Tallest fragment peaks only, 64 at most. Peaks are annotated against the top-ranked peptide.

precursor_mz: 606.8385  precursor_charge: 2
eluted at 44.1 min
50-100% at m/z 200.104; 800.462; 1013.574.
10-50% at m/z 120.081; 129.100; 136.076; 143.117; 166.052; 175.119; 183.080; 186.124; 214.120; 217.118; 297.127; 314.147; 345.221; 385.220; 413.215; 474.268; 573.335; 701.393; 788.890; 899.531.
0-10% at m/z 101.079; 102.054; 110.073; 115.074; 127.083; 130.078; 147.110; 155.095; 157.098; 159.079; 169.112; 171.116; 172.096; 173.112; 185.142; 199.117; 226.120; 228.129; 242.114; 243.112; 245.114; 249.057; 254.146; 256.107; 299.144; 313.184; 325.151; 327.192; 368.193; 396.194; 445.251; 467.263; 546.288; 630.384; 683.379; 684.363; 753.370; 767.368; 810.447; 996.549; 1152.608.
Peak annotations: Imm-E 102.054 | y1 175.119 | int. NV-CO 186.124 | b2 200.104 | int. NV 214.120 | b3 314.147 | y3 345.221 | a4 385.220 | b4 413.215 | y4 474.268 | y5 573.335 | y6-H2O 683.379 | y6-NH3 684.363 | y6 701.393 | y7 800.462 | y8 899.531 | y9-NH3 996.549 | y9 1013.574
Proposed peptide: AQNVVQVEAVR (prob. 0.99)
Modified residues: none; Precursor mass error: +0.2 ppm; Bonds covered: 8 of 10; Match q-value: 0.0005; Measured neutral mass: 1211.662 Da; Residues whose order the peaks leave open: A1-Q2, A9-V10

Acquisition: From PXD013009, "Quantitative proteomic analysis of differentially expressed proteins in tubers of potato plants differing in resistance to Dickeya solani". Species of origin: Solanum tuberosum. The study compares tuber proteomes of potato cultivars and diploid Solanum hybrid clones that are highly resistant or susceptible to the soft-rot bacterium Dickeya solani. Tubers were wounded and inoculated with bacteria, mock-inoculated with water, or left intact, and sampled 8 hours later for label-free proteomics. Lyophilized tuber tissue solubilized in ammonium bicarbonate/SDS, acetone precipitated, Lys-C and trypsin digested; nanoACQUITY BEH C18 nano-LC (5-35% acetonitrile, 180 min) coupled to Q Exactive, data-dependent MS/MS. Experimental condition: material: tuber tissue. Enzyme used for proteolysis: trypsin. Instrument used: Q Exactive.